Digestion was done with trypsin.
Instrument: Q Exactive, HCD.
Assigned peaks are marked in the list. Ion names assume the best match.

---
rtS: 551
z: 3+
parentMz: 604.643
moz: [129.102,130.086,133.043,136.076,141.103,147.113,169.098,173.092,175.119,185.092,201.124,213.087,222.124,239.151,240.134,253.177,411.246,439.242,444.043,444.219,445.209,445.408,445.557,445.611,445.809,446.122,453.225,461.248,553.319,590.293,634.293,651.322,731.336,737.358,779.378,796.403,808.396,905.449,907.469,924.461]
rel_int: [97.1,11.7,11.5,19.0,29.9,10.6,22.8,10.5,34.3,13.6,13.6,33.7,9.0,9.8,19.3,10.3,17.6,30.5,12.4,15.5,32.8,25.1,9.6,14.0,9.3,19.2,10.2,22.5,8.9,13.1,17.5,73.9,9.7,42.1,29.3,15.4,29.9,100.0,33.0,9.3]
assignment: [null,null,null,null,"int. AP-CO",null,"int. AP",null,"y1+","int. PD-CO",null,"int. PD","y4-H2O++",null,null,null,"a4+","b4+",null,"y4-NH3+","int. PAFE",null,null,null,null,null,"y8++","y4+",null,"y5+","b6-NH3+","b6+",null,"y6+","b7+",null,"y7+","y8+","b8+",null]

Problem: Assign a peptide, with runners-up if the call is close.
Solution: RPNAPDQKPAFEGQTR
Match probability: 99%

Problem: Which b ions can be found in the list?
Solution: b4, b6, b7 and b8.

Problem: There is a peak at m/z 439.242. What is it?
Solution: The ion observed at m/z 439.242 is b4+. It represents the first 4 residues (RPNA), charge 1+.

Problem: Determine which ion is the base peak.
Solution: It is y8+ at m/z 905.449: the last 8 residues (PAFEGQTR), charge 1+.

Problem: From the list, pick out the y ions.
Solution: y1, y4, y5, y6, y7 and y8.